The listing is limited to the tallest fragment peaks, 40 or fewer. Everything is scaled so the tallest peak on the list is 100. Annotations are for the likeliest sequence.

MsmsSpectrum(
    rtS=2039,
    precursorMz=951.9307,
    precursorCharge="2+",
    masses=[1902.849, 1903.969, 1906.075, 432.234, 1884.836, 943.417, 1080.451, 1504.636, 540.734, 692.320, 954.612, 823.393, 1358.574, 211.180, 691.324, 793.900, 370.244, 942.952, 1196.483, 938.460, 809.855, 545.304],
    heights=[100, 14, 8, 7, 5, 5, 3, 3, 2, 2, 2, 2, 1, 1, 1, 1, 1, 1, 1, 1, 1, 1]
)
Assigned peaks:
432.234 y3
691.324 y6
943.417 y8
1080.451 y9
540.734 y9(2+)
1358.574 y11
809.855 y13(2+)
545.304 b6
823.393 b8
1902.849 precursor
Plausible peptides:
1. GIGGIFYDHHDSGDWAR (confidence 0.90)
Modifications: none; Formula: C85H115N25O26; Calculated mass: 1901.8445 Da; Mass error: +1.2 ppm; Intensity explained: 75%; Bonds covered: 6 of 16; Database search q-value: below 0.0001; Protein: Oxygen-dependent coproporphyrinogen-III oxidase (hemF, B8GZX1); Observed mass: 1901.847 Da

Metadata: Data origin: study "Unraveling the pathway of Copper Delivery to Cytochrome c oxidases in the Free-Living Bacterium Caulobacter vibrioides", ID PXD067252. Source species: Caulobacter vibrioides NA1000. The sample: strain: NA1000; material: whole cells. For digestion, trypsin was used. MS instrument: timsTOF Pro.